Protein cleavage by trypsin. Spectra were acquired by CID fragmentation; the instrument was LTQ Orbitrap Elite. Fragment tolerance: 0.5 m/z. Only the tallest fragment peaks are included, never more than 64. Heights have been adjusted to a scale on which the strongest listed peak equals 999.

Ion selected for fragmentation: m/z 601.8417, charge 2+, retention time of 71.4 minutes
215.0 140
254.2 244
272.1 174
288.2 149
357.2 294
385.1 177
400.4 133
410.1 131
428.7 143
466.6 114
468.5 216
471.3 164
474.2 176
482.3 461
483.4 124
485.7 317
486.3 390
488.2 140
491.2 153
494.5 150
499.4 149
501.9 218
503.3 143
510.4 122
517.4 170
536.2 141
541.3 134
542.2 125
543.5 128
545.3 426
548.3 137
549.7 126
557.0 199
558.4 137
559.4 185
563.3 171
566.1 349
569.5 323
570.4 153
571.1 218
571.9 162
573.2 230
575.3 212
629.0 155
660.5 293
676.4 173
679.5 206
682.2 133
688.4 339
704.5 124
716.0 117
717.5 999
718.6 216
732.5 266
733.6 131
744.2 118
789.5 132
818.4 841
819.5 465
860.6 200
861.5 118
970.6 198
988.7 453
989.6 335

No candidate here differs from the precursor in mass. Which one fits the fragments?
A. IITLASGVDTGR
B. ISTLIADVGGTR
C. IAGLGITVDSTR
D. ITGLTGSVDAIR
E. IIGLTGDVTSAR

ITGLTGSVDAIR, choice D. The number of matched b and y ions is 1 for A, 2 for B, 1 for C, 16 for D and 1 for E.

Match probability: 0.99
Annotation: b3-H2O at 254.2, b3 at 272.1, y2 at 288.2, b4 at 385.1, y9++ at 466.6, y4 at 474.2, b5 at 486.3, b6 at 543.5, y11++ at 545.3, y5 at 573.2, y6 at 660.5, y7 at 717.5, y7 M+1 at 718.6, y8 at 818.4, y8 M+1 at 819.5, y10 at 988.7, y10 M+1 at 989.6